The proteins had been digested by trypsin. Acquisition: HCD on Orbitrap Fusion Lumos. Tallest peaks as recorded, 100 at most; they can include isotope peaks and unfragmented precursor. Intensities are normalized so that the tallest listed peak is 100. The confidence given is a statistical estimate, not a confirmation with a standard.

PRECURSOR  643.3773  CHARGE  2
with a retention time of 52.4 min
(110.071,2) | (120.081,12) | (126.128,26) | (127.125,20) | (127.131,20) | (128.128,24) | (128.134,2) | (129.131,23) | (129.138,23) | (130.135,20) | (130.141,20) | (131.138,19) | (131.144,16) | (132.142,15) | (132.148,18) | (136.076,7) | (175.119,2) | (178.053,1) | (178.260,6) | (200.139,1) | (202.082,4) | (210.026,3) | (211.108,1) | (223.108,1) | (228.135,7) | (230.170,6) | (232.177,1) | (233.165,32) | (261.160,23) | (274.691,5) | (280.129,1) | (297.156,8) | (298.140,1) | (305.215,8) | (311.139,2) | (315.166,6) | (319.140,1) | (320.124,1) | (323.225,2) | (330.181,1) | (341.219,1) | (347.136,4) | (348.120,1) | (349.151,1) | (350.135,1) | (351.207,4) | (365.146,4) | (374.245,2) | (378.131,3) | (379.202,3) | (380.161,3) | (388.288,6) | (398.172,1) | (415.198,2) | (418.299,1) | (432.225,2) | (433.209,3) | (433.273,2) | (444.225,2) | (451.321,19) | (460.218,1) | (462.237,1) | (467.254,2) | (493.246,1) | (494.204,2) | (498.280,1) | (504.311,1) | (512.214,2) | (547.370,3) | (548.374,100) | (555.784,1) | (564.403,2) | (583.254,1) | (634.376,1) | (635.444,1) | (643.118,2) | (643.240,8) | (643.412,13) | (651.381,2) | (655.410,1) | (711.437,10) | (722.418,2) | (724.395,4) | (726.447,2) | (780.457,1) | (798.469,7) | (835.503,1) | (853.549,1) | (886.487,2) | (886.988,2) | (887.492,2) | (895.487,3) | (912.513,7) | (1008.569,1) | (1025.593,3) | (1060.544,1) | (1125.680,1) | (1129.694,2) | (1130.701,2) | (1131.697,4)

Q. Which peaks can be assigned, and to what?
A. immonium F (120.08), reporter ion (126.13), reporter ion (127.13), reporter ion (127.13), reporter ion (128.13), reporter ion (128.13), reporter ion (129.13), reporter ion (129.14), reporter ion (130.14), reporter ion (130.14), reporter ion (131.14), reporter ion (131.14), reporter ion (132.14), reporter ion (132.15), immonium Y (136.08), internal IN-CO (200.14), internal NS (202.08), internal IN (228.14), a2 (233.17), b2 (261.16), internal INS-H2O (297.16), intact tag (305.22), internal INS (315.17), internal IIN (341.22), internal NSY-H2O (347.14), internal NSY (365.15), b3 (374.25), y1 (451.32), y2 (548.37), parent-H2O^2+ (634.38), y3 (711.44), y4-H2O (780.46), y4 (798.47), y5-NH3 (895.49), y5 (912.51), y6-NH3 (1008.57), y6 (1025.59)

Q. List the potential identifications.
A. FIINSYPK(tmtpro)
ID confidence: 99%
Not ruled out: n/a

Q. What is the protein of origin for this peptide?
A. Small ribosomal subunit protein mS39 (Ptcd3, Q14C51), residues 120 to 127.

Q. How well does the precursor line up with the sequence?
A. The m/z should be 643.3774 in theory, so the error is -0.2 ppm.

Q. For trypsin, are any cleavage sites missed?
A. The peptide contains none.

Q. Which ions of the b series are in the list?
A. b2 and b3.